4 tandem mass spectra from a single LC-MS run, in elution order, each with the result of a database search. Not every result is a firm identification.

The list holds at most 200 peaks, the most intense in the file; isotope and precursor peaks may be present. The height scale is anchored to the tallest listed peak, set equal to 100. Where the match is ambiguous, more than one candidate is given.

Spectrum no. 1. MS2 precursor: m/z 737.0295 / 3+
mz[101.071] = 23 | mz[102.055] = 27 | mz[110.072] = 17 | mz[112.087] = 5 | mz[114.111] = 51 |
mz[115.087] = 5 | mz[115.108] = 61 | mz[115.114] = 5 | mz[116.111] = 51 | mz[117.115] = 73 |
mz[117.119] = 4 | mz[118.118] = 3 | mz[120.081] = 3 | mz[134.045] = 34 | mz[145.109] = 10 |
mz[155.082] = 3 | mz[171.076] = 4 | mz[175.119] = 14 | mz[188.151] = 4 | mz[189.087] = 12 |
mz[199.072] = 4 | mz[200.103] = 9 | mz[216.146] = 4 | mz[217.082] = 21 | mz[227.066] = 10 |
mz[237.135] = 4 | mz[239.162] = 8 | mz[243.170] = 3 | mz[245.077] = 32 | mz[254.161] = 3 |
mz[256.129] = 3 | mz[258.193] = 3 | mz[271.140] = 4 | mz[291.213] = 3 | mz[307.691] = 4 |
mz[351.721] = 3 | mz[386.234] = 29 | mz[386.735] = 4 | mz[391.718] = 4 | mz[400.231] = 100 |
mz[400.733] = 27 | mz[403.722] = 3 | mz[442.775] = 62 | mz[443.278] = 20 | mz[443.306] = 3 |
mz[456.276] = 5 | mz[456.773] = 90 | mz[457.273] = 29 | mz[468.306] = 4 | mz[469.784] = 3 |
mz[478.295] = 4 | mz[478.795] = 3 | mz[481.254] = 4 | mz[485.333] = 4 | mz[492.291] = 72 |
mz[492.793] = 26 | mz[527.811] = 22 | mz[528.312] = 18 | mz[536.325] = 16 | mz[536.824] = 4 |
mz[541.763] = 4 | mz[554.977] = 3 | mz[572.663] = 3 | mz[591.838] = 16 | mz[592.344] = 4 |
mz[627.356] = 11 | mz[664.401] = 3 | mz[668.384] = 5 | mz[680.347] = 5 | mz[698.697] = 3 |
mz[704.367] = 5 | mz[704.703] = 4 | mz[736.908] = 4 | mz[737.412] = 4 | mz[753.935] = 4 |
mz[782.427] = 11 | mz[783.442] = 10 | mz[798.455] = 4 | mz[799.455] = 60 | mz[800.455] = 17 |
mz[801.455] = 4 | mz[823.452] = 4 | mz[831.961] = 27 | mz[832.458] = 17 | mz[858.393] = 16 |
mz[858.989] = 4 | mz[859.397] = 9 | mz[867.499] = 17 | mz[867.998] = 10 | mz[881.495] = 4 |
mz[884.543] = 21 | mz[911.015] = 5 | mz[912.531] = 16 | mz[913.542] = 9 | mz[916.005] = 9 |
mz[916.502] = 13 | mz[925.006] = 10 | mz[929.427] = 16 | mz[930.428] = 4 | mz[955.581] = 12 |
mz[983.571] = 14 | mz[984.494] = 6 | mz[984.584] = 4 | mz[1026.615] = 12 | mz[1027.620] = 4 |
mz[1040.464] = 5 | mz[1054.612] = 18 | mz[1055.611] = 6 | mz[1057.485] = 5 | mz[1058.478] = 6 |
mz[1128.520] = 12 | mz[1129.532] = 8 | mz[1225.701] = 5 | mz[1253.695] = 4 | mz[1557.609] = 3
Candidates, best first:
#1 [iTRAQ4plex]-ALREANLAAQAPRSS[Phospho]VSED: possible
#2 [iTRAQ4plex]-ALREANLAAQAPRS[Phospho]SVSED: possible
Positional isomers that this scan does not fully resolve.
Precursor neutral mass: 2208.067 Da
Assignments (first sequence): immonium Q at 101.071, immonium E at 102.055, immonium R-NH3 at 112.087, reporter at 114.111, reporter at 115.108, reporter at 115.114, reporter at 116.111, reporter at 117.115, reporter at 117.119, reporter isotope at 118.118, y1+ at 134.045, whole tag at 145.109, a1+ at 188.151, int. SE-CO at 189.087, int. SE-H2O at 199.072, int. AQ at 200.103, b1+ at 216.146, int. SE at 217.082, b3++ at 243.170, y2-H2O+ at 245.077, int. PR at 254.161, int. AAQ at 271.140, b4++ at 307.691, b6-NH3++ at 391.718, b6++ at 400.231, b6++ isotope at 400.733, b7++ at 456.773, b7++ isotope at 457.273, b3-NH3+ at 468.306, b3+ at 485.333, b8++ at 492.291, b8++ isotope at 492.793, b9++ at 527.811, b9++ isotope at 528.312, b10++ at 591.838, b10++ isotope at 592.344, b11++ at 627.356, b5-NH3+ at 668.384, parent-H3PO4+++ at 704.367, parent-H3PO4+++ isotope at 704.703, b13++ at 753.935, b6-NH3+ at 782.427, b6+ at 799.455, b6+ isotope at 800.455, b6+ 2nd isotope at 801.455, b15-H3PO4++ at 831.961, b15-H3PO4++ isotope at 832.458, y8-H3PO4+ at 858.393, y8-H3PO4+ isotope at 859.397, b16-H3PO4++ at 881.495, a7+ at 884.543, b7+ at 912.531, b7+ isotope at 913.542, b17-H3PO4++ at 925.006, y9-H3PO4+ at 929.427, y9-H3PO4+ isotope at 930.428, a8+ at 955.581, b8+ at 983.571, a9+ at 1026.615, a9+ isotope at 1027.620, b9+ at 1054.612, b9+ isotope at 1055.611, y10-H3PO4+ at 1057.485, y11-H3PO4+ at 1128.520, y11-H3PO4+ isotope at 1129.532

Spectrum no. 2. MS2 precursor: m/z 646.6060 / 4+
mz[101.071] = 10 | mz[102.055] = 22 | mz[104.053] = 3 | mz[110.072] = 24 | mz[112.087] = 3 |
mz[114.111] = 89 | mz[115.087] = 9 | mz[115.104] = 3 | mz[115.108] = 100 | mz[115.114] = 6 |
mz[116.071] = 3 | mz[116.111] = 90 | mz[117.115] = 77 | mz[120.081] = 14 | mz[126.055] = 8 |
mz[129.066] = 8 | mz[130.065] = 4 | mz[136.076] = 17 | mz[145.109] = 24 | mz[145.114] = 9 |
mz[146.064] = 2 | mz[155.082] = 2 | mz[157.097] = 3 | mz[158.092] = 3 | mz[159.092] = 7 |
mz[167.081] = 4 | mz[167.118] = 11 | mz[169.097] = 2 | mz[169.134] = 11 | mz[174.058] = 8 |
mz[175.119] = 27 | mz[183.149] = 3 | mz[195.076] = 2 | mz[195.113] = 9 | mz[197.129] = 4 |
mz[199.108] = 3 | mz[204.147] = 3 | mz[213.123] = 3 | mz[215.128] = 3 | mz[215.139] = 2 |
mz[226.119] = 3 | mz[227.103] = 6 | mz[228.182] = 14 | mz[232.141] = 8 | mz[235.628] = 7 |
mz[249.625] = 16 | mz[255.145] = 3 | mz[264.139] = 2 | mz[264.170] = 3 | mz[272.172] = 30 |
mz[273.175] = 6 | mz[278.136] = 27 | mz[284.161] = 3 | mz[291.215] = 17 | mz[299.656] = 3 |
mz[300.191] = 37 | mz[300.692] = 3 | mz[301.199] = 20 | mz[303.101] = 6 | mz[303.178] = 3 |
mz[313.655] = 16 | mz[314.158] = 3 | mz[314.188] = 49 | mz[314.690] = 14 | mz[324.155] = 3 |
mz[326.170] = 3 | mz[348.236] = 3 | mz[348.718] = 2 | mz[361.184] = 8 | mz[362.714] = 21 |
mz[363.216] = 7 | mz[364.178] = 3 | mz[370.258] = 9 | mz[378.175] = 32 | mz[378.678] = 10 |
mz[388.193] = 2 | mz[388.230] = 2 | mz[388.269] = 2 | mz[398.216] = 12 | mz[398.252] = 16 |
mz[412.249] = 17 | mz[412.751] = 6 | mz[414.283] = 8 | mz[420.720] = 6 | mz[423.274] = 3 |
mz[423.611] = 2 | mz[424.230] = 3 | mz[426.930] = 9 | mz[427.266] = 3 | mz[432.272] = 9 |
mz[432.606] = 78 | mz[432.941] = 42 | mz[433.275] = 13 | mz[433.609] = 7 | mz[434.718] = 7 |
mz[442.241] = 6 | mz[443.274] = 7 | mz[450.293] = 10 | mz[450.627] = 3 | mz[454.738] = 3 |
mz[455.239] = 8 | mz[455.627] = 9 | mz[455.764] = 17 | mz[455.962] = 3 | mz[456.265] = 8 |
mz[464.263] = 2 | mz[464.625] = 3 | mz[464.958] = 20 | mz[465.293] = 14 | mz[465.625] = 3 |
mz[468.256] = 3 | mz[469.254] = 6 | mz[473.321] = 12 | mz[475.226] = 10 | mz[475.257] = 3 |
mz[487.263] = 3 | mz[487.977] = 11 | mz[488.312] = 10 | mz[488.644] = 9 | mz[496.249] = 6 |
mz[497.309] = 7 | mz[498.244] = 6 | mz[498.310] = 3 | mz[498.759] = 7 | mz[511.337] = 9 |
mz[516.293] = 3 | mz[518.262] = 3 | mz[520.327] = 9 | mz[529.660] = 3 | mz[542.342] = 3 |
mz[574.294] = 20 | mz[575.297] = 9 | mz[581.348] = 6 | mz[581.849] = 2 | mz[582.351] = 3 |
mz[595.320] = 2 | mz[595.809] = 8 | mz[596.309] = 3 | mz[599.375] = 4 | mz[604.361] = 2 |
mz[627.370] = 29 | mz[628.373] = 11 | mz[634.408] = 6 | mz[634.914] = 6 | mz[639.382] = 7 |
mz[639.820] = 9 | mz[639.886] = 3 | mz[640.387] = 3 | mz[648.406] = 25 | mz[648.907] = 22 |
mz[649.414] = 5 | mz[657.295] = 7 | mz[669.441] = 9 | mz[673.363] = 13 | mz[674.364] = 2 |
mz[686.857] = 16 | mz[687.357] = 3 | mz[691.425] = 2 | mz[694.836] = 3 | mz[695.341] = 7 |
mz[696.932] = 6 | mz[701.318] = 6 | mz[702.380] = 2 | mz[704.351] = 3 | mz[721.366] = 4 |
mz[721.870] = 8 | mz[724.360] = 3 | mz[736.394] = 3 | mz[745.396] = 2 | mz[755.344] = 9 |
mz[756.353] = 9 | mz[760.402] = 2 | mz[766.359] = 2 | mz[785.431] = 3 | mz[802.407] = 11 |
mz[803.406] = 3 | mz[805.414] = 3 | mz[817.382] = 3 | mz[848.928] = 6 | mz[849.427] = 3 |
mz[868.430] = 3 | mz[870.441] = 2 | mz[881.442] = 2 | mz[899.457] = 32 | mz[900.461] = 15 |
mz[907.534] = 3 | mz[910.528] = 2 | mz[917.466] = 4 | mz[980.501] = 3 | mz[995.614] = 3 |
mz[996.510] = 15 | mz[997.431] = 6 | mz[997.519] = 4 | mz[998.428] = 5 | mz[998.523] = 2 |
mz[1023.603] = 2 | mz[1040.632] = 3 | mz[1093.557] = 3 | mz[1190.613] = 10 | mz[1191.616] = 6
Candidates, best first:
#1 [iTRAQ4plex]-RTPQPVSIK[iTRAQ4plex]PPPPEVVSRGS[Phospho]S: likely
#2 [iTRAQ4plex]-RTPQPVSIK[iTRAQ4plex]PPPPEVVS[Phospho]RGSS: unlikely
#3 [iTRAQ4plex]-RTPQPVSIK[iTRAQ4plex]PPPPEVVSRGSS[Phospho]: unlikely
Positional isomers that this scan does not fully resolve.
Precursor neutral mass: 2582.395 Da
Assignments (first sequence): immonium Q at 101.071, immonium E at 102.055, immonium R-NH3 at 112.087, reporter at 114.111, reporter at 115.104, reporter at 115.108, reporter at 115.114, reporter at 116.111, reporter at 117.115, whole tag at 145.109, int. PVS at 284.161, int. VSI at 300.191, b4++ at 314.188, b4++ isotope at 314.690, int. PPE at 324.155, int. PEV at 326.170, b5++ at 362.714, b5++ isotope at 363.216, y4-H3PO4+ at 388.193, b6++ at 412.249, b6++ isotope at 412.751, b9+++ at 432.606, b9+++ isotope at 432.941, b9+++ 2nd isotope at 433.275, b9+++ 3rd isotope at 433.609, b7++ at 455.764, b7++ isotope at 456.265, b10+++ at 464.958, b10+++ isotope at 465.293, b10+++ 2nd isotope at 465.625, int. SIK[iTRAQ4plex] at 473.321, y5-H3PO4+ at 475.226, b11+++ at 497.309, y10-H3PO4++ at 498.759, int. PPPPE at 518.262, b12+++ at 529.660, y6-H3PO4+ at 574.294, y6-H3PO4+ isotope at 575.297, y12-H3PO4++ at 595.809, y12-H3PO4++ isotope at 596.309, a4+ at 599.375, b4+ at 627.370, b4+ isotope at 628.373, b9++ at 648.406, b9++ isotope at 648.907, b9++ 2nd isotope at 649.414, int. PVSIK[iTRAQ4plex] at 669.441, y7-H3PO4+ at 673.363, y7-H3PO4+ isotope at 674.364, b10++ at 696.932, y8-H3PO4+ at 802.407, y8-H3PO4+ isotope at 803.406, y9-H3PO4+ at 899.457, y9-H3PO4+ isotope at 900.461, b7+ at 910.528, a8+ at 995.614, y10-H3PO4+ at 996.510, y9+ at 997.431, y10-H3PO4+ isotope at 997.519, y9+ isotope at 998.428, y10-H3PO4+ 2nd isotope at 998.523, b8+ at 1023.603, y11-H3PO4+ at 1093.557, y12-H3PO4+ at 1190.613, y12-H3PO4+ isotope at 1191.616

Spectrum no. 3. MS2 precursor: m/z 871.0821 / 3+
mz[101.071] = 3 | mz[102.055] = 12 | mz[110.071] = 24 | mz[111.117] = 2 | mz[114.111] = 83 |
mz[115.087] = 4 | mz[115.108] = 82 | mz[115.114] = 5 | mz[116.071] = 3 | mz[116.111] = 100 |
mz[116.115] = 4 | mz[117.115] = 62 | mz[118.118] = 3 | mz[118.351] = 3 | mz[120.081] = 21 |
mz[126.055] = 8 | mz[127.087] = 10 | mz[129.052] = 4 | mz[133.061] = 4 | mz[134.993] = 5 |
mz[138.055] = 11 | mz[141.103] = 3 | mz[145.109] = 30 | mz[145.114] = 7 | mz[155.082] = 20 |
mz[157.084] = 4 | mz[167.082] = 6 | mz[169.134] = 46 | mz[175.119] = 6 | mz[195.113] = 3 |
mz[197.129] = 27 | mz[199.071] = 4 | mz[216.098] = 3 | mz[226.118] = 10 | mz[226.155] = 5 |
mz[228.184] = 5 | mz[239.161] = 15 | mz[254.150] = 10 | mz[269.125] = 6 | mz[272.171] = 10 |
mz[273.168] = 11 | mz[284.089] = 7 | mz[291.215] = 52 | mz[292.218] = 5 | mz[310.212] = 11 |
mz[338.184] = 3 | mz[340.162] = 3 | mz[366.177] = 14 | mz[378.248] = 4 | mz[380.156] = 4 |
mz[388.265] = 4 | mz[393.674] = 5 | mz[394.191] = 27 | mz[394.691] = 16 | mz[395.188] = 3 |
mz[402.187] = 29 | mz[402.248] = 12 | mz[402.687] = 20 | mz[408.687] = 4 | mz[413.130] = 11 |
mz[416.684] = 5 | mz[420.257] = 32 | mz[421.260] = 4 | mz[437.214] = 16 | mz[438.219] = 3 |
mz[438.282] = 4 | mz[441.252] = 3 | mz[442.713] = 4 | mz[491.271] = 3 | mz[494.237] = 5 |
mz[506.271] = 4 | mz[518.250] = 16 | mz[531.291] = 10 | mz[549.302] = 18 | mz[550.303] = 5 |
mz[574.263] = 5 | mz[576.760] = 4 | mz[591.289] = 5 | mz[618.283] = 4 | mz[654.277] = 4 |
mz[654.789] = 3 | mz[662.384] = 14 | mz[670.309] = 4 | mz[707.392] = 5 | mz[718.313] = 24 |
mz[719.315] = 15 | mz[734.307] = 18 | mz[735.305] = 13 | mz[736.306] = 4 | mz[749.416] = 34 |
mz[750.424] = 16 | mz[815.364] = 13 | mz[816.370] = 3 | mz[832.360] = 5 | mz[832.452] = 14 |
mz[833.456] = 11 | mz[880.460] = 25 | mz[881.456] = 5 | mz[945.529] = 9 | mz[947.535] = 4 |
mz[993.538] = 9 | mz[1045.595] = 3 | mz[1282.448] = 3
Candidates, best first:
#1 [iTRAQ4plex]-QMNM[Oxidation]S[Phospho]PPPGNAGPVIMSLEEK[iTRAQ4plex]: probable
Calculated mass: 2610.2137 Da; Precursor neutral mass: 2610.224 Da
Assignments: immonium Q at 101.071, immonium E at 102.055, reporter at 114.111, reporter at 115.108, reporter at 115.114, reporter at 116.111, reporter at 116.115, reporter at 117.115, reporter isotope at 118.118, whole tag at 145.109, int. AGP at 226.118, int. GPV at 254.150, int. PGN at 269.125, b1+ at 273.168, y1+ at 291.215, y1+ isotope at 292.218, int. PVI at 310.212, int. PGNA at 340.162, int. PPGN at 366.177, y2-H2O+ at 402.248, y2+ at 420.257, y2+ isotope at 421.260, int. PPGNA at 437.214, int. PPGNA isotope at 438.219, int. PVIM at 441.252, int. PPGNAG at 494.237, b3+ at 518.250, y3-H2O+ at 531.291, y3+ at 549.302, y3+ isotope at 550.303, y4+ at 662.384, b5-H3PO4+ at 734.307, b5-H3PO4+ isotope at 735.305, b5-H3PO4+ 2nd isotope at 736.306, y5+ at 749.416, y5+ isotope at 750.424, y6+ at 880.460, y6+ isotope at 881.456, y7+ at 993.538

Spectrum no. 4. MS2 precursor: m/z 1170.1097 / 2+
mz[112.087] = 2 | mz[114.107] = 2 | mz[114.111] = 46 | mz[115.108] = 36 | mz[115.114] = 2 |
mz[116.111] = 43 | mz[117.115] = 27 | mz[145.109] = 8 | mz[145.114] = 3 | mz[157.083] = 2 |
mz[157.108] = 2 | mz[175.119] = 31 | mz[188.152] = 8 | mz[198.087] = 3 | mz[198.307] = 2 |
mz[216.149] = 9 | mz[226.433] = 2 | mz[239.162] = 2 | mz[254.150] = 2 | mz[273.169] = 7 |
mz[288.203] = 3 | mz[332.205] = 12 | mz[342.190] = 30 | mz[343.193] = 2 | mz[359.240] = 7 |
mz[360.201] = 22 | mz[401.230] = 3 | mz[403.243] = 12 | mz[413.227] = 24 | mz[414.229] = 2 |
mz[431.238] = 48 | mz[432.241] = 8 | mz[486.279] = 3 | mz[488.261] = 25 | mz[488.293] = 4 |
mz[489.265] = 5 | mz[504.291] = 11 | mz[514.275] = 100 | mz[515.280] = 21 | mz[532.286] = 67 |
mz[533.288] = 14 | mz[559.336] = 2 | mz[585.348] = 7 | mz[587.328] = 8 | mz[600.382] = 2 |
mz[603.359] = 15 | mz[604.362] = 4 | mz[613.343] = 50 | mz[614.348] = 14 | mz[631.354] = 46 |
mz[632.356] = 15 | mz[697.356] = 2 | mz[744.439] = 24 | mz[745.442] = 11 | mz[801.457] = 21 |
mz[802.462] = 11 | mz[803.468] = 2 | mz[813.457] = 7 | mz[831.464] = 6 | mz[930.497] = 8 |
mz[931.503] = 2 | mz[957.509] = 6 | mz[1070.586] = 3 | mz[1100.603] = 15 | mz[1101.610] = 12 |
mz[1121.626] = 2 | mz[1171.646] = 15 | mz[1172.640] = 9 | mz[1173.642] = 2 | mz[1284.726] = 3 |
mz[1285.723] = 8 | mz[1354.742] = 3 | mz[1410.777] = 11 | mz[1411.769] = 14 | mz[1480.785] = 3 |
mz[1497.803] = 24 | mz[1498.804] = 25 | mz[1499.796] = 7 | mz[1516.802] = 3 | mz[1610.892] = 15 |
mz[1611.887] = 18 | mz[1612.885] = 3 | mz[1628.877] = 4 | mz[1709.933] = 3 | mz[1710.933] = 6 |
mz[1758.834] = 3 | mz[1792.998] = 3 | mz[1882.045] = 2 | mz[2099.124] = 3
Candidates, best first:
#1 [iTRAQ4plex]-AGSATVLSGS[Phospho]IAGLEGGSQLALR: probable
Calculated mass: 2338.2015 Da; Precursor neutral mass: 2338.205 Da
Assignments: immonium R-NH3 at 112.087, reporter at 114.107, reporter at 114.111, reporter at 115.108, reporter at 115.114, reporter at 116.111, reporter at 117.115, whole tag at 145.109, y1-H2O+ at 157.108, y1+ at 175.119, a1+ at 188.152, b1+ at 216.149, b2+ at 273.169, y2+ at 288.203, a3+ at 332.205, b3-H2O+ at 342.190, b3-H2O+ isotope at 343.193, y3+ at 359.240, b3+ at 360.201, a4+ at 403.243, b4-H2O+ at 413.227, b4-H2O+ isotope at 414.229, b4+ at 431.238, b4+ isotope at 432.241, a5+ at 504.291, b5-H2O+ at 514.275, b5-H2O+ isotope at 515.280, b5+ at 532.286, b5+ isotope at 533.288, y5+ at 600.382, a6+ at 603.359, a6+ isotope at 604.362, b6-H2O+ at 613.343, b6-H2O+ isotope at 614.348, b6+ at 631.354, b6+ isotope at 632.356, b7+ at 744.439, b7+ isotope at 745.442, y8+ at 801.457, y8+ isotope at 802.462, y8+ 2nd isotope at 803.468, b8-H2O+ at 813.457, b8+ at 831.464, y9+ at 930.497, y9+ isotope at 931.503, b10-H3PO4+ at 957.509, b11-H3PO4+ at 1070.586, y11+ at 1100.603, y11+ isotope at 1101.610, y13+ at 1284.726, y15-H3PO4+ at 1410.777, y15-H3PO4+ isotope at 1411.769, b16-H3PO4+ at 1497.803, b16-H3PO4+ isotope at 1498.804, b16-H3PO4+ 2nd isotope at 1499.796, y17-H3PO4+ at 1610.892, y17-H3PO4+ isotope at 1611.887, y17-H3PO4+ 2nd isotope at 1612.885, y20-H3PO4+ at 1882.045

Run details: Sample species: Mus musculus. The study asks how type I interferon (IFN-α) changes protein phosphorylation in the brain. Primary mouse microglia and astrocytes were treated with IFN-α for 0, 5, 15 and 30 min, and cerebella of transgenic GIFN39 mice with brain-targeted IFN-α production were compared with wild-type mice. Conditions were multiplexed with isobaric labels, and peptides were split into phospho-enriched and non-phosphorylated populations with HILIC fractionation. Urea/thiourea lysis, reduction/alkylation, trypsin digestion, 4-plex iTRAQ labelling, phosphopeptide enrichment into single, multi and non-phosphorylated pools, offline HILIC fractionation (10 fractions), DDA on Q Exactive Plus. Recorded for this sample: material: primary astrocytes; extract: singly phosphorylated peptides; fraction: 2. The sample was digested using trypsin.